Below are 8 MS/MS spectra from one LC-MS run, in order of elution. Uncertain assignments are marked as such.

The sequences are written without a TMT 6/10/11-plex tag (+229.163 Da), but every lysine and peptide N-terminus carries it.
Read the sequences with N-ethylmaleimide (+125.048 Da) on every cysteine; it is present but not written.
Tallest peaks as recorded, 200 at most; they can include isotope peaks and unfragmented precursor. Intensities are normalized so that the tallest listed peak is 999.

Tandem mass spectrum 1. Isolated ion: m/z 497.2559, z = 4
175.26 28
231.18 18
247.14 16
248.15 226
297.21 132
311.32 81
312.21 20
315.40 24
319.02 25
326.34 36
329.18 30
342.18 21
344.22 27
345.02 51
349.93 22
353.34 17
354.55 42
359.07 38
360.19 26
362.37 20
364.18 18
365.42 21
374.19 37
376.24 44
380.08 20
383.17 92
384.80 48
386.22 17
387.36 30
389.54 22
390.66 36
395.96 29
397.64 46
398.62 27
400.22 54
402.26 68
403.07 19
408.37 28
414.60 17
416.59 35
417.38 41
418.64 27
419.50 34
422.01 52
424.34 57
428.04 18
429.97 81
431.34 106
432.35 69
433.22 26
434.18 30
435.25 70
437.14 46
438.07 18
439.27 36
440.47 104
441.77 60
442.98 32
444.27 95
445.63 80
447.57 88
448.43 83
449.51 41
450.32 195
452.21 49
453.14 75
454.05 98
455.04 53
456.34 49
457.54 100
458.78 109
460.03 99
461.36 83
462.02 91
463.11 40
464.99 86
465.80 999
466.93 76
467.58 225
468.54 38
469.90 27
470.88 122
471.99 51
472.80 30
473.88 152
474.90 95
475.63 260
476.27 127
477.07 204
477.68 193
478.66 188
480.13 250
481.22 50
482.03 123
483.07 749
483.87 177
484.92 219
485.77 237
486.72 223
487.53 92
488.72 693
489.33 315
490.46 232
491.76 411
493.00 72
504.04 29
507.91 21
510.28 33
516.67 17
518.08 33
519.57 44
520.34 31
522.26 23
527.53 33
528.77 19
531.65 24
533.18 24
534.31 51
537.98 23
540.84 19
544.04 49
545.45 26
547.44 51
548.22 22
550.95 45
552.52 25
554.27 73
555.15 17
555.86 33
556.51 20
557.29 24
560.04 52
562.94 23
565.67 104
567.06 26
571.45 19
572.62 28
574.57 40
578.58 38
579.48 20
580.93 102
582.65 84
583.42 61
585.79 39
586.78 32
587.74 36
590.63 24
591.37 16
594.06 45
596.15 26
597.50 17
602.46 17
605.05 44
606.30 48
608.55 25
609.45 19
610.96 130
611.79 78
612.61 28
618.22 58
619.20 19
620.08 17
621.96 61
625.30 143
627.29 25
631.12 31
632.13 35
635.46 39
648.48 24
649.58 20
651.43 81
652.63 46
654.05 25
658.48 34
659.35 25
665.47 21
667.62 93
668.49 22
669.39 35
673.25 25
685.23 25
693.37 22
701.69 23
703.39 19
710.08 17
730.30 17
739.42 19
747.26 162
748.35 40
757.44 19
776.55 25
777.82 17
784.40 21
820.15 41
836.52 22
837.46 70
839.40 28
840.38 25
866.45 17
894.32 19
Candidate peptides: not identified
Precursor neutral mass: 1984.994 Da

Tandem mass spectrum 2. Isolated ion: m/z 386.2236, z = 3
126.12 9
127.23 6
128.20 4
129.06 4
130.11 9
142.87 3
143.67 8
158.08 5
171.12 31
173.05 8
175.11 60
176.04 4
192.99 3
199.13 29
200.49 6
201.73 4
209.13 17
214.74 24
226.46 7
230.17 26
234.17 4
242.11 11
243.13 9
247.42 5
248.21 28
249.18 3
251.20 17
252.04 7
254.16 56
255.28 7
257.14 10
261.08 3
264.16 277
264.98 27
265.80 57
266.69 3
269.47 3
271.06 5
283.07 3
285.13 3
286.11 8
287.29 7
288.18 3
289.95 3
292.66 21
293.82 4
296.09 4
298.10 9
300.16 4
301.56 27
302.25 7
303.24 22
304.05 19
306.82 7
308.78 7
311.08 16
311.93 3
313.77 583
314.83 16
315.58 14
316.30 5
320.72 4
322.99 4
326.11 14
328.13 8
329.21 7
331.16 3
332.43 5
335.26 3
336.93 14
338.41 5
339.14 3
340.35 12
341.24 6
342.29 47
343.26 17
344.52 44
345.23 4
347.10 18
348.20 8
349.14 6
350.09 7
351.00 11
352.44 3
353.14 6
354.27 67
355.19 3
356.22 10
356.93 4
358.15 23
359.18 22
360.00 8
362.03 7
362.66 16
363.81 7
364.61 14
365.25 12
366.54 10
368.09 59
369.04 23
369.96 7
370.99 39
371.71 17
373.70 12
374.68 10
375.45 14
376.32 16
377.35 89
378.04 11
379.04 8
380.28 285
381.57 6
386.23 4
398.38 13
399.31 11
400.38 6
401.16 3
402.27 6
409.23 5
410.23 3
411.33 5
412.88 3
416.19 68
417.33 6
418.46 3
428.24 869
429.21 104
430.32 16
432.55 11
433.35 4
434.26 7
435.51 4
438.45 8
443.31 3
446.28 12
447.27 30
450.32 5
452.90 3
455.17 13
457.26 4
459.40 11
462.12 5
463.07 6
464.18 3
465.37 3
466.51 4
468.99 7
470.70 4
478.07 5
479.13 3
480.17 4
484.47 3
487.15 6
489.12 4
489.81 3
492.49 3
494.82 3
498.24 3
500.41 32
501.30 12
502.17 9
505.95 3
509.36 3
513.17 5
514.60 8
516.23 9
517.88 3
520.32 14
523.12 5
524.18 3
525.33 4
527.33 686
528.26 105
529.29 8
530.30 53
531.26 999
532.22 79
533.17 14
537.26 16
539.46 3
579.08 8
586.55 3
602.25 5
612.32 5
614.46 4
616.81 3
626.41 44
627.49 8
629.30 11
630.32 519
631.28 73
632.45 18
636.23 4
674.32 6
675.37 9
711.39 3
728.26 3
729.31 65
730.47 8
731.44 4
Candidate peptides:
* EGLPVEQR (favoured)
Precursor neutral mass: 1155.649 Da
Labelled peaks: y1 at 175.11; y2 at 303.24; b4^2 at 313.77; precursor-18^3 at 380.28; b2 at 416.19; b2 isotope at 417.33; b6^2 at 428.24; y4 at 531.26; y4 isotope at 532.22; b4 at 626.41; b4 isotope at 627.49

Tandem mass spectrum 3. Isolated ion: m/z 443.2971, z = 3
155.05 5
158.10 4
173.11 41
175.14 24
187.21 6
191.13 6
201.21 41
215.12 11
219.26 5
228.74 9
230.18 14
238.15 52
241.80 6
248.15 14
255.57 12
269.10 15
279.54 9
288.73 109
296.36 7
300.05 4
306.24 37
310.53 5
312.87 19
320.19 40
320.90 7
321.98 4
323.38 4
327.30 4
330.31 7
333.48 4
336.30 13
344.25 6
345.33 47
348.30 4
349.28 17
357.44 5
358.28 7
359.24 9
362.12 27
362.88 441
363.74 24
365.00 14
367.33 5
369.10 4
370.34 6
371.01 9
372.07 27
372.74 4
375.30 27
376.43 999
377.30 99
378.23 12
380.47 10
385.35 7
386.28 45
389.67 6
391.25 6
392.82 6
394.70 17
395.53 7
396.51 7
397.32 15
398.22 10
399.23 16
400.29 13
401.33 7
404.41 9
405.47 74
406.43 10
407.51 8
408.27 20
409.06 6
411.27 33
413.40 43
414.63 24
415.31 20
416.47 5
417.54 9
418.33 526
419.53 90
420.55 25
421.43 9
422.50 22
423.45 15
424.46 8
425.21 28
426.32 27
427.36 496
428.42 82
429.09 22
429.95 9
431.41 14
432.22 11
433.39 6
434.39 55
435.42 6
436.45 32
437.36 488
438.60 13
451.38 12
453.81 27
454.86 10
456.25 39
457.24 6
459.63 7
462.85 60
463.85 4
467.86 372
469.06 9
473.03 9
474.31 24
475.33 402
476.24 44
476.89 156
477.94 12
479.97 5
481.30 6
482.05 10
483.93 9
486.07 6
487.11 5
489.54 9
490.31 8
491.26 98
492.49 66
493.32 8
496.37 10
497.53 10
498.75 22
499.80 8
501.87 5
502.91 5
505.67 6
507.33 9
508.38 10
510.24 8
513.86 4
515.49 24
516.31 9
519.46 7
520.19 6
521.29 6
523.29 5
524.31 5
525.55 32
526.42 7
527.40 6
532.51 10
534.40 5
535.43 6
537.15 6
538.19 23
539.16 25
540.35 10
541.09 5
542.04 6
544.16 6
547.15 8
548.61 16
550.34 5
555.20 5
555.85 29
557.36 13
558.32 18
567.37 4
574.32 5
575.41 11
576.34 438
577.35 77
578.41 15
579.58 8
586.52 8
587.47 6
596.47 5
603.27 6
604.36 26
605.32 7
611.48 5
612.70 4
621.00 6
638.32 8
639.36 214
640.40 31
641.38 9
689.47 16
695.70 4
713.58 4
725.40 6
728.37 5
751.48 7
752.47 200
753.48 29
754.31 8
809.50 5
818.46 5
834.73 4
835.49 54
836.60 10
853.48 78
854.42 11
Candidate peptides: not identified
Precursor neutral mass: 1326.869 Da

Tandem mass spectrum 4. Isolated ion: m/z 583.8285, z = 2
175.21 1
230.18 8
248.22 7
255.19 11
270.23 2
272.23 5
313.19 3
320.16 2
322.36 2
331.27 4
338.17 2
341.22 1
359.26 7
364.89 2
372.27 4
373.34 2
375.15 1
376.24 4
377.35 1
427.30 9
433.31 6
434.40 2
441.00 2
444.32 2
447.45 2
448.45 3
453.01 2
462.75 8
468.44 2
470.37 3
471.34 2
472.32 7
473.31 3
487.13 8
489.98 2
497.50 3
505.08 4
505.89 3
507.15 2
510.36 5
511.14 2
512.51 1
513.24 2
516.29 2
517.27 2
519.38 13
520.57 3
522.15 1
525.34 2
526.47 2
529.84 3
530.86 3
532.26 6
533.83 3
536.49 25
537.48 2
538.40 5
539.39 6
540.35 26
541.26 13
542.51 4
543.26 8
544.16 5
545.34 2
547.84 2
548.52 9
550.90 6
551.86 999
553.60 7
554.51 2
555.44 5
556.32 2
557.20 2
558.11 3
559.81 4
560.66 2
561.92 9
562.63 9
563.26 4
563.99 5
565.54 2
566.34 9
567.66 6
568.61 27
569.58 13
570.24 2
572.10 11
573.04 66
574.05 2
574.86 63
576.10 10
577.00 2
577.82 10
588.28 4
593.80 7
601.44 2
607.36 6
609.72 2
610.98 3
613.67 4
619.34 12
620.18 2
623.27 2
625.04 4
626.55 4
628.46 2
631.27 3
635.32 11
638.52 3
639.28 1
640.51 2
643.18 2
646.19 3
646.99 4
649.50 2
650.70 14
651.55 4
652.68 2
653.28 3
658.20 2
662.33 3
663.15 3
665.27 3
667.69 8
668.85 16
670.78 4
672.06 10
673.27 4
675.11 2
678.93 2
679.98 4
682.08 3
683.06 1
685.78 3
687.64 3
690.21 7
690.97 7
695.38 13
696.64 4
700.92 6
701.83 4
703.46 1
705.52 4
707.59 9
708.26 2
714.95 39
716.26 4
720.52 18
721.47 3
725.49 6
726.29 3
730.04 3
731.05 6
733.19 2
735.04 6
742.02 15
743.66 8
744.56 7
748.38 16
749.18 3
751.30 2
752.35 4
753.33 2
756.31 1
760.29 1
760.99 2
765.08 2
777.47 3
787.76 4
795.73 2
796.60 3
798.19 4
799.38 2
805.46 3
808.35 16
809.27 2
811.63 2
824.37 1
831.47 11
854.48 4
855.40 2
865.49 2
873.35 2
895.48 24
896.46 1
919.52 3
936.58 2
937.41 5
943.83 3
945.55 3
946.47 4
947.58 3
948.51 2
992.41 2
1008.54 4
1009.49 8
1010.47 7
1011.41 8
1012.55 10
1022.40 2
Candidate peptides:
* ELYIM[Oxidation]PR (probable)
Organism: Mus musculus | Precursor neutral mass: 1165.642 Da | Order not fixed by the main ion series: E1-M5, P6-R7
Labelled peaks: precursor-18^2 at 574.86; b5 at 895.48; b5 isotope at 896.46

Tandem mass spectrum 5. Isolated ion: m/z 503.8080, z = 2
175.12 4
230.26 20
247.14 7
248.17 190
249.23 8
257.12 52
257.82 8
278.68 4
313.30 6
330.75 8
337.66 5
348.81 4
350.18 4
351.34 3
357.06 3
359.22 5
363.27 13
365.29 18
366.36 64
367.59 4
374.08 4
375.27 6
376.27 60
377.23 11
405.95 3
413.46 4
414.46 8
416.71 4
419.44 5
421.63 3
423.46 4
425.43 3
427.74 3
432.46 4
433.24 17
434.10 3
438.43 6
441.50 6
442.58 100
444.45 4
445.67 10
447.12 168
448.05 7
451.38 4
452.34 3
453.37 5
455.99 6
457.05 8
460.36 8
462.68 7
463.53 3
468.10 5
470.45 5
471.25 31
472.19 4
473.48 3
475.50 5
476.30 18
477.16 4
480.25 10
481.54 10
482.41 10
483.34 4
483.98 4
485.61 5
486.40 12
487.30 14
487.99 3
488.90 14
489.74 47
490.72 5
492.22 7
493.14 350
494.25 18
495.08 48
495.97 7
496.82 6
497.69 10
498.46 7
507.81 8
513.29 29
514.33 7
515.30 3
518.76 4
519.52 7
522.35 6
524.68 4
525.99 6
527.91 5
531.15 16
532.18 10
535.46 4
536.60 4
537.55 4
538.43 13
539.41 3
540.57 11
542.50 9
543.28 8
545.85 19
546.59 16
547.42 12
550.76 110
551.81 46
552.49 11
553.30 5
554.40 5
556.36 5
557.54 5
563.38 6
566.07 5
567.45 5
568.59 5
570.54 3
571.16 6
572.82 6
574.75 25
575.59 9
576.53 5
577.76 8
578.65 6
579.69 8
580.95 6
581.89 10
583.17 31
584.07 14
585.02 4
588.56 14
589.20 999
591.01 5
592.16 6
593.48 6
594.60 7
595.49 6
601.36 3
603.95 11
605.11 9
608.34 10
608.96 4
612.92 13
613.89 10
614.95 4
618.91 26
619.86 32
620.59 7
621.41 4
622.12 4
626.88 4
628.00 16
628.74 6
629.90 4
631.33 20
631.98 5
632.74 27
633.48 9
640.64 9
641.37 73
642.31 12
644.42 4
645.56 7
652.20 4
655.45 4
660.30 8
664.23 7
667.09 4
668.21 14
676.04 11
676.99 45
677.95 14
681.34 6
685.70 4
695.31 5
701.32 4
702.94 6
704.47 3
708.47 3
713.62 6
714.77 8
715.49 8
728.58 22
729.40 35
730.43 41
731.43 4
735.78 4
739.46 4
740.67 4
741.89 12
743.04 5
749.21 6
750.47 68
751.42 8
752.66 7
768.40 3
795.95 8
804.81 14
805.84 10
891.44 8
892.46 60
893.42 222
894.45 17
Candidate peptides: unknown
Precursor neutral mass: 1005.601 Da

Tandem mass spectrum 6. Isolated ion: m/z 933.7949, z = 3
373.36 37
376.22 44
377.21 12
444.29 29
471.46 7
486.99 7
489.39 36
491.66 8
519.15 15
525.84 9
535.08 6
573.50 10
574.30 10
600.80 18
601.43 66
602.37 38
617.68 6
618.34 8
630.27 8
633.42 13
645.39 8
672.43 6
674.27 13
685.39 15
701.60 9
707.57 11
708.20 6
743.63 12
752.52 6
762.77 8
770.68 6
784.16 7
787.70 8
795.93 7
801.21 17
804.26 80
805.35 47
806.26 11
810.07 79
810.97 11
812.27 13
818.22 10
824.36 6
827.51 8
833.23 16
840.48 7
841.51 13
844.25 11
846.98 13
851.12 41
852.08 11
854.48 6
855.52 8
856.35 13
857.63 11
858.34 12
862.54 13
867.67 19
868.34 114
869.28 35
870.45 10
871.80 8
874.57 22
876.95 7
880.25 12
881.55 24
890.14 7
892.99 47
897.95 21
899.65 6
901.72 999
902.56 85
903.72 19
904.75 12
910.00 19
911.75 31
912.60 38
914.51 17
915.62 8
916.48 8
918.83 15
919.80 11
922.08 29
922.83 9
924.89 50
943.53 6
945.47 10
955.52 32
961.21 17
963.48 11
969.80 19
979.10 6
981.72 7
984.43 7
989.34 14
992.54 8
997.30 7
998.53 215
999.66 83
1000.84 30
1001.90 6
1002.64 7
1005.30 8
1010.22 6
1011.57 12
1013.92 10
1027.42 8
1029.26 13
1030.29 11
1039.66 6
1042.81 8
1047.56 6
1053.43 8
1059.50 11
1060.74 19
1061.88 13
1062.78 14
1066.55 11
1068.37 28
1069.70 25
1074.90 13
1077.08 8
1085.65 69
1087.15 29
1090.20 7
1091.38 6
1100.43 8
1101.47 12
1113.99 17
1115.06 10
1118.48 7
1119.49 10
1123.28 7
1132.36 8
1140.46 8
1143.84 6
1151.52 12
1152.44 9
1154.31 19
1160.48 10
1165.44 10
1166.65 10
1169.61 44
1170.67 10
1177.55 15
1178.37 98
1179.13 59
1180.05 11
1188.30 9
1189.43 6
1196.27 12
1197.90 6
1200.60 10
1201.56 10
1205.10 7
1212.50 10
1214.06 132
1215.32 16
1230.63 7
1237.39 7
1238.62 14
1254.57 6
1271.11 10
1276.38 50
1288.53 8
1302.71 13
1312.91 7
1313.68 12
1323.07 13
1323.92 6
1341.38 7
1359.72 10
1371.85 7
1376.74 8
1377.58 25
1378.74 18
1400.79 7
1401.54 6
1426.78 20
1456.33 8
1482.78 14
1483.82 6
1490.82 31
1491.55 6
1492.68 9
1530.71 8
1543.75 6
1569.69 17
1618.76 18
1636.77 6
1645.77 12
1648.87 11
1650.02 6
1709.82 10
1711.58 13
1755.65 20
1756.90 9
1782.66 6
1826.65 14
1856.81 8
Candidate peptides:
* TNGVPEQIGLDESGGGGGSDLGEAPTR (probable)
Organism: Mus musculus | Precursor neutral mass: 2798.363 Da | Order not fixed by the main ion series: T1-N2, G3-V4, P5-Q7, I8-L21, G22-E23, P25-R27
Labelled peaks: y3 at 373.36; y4 at 444.29; b4 at 601.43; b7 at 955.52; b21^2 at 1085.65; y25^2 at 1178.37; b24^2 at 1214.06

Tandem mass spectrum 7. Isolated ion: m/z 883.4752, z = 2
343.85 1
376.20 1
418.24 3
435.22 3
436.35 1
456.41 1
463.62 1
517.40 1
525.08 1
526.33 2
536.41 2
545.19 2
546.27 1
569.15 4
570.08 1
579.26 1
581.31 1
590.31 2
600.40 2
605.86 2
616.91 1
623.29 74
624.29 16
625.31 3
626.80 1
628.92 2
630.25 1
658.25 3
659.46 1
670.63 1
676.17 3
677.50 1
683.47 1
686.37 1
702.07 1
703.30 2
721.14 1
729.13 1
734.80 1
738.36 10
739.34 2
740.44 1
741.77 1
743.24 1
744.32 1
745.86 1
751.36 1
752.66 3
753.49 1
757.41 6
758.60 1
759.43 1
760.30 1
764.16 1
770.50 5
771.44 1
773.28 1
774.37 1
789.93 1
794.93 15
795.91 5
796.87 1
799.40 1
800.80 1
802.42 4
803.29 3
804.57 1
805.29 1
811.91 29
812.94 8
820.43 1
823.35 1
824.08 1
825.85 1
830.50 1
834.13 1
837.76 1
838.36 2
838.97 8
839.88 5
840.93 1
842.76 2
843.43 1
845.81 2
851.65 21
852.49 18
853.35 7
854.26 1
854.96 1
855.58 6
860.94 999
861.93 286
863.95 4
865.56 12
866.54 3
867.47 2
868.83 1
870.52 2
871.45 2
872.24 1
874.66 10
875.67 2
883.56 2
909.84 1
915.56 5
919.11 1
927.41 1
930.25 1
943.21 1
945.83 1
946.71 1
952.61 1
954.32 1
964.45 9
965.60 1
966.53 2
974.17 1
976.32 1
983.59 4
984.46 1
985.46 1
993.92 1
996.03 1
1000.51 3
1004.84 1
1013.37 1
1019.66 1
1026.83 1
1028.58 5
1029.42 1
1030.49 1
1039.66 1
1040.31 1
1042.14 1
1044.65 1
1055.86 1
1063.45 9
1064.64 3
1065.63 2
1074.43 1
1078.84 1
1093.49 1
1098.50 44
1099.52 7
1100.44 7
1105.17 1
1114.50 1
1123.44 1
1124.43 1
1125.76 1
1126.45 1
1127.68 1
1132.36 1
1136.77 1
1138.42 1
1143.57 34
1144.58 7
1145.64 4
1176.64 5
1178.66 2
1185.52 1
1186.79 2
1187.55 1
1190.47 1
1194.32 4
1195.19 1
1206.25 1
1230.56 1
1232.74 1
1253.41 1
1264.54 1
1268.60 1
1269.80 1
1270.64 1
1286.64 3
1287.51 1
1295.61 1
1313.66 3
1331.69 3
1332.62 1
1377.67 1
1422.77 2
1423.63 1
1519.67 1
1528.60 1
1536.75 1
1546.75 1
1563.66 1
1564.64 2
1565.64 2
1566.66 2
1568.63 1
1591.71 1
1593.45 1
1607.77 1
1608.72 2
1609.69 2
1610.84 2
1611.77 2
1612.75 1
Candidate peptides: unassigned
Precursor neutral mass: 1764.936 Da

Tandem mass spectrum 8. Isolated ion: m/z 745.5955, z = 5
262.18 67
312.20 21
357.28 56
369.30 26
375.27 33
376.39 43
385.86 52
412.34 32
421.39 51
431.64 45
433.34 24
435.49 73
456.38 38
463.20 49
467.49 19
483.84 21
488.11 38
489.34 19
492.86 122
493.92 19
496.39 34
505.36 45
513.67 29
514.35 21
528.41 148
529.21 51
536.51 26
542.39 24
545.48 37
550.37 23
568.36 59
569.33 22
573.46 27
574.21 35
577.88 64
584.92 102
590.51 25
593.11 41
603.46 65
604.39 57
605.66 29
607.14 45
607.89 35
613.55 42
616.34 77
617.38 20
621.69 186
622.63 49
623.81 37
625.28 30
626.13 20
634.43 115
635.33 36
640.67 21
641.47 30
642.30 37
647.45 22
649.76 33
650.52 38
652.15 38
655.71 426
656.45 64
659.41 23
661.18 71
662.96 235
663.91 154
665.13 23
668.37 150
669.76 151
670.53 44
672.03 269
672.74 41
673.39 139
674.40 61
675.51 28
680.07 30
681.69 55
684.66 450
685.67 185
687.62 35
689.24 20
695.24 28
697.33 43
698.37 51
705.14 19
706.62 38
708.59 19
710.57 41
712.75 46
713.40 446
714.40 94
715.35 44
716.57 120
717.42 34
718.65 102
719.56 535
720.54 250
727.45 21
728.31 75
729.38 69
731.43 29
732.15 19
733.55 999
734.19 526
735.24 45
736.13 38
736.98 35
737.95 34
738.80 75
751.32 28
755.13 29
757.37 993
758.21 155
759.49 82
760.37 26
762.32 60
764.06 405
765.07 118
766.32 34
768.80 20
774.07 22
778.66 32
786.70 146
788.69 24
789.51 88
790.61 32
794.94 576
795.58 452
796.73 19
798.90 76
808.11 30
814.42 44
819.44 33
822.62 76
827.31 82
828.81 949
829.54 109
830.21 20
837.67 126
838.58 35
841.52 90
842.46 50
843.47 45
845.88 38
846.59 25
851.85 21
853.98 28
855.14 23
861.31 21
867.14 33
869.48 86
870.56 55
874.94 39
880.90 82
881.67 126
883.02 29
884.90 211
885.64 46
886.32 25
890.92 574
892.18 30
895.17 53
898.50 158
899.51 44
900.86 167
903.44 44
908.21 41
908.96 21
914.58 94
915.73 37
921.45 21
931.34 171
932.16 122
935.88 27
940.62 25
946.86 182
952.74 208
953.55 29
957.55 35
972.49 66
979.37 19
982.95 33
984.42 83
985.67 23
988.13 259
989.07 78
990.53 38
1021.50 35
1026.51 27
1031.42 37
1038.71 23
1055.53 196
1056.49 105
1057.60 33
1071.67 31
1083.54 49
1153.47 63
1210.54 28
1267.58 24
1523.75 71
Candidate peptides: none found
Precursor neutral mass: 3722.941 Da

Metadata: The sample derives from Mus musculus. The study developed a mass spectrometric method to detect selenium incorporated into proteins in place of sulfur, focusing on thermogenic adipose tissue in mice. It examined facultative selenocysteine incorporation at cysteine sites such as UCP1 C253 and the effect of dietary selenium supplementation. Protein cleavage by trypsin. The instrument in this experiment was LTQ Orbitrap Velos; ions were fragmented by CID. Low-resolution MS/MS; allow 0.5 m/z on fragment masses.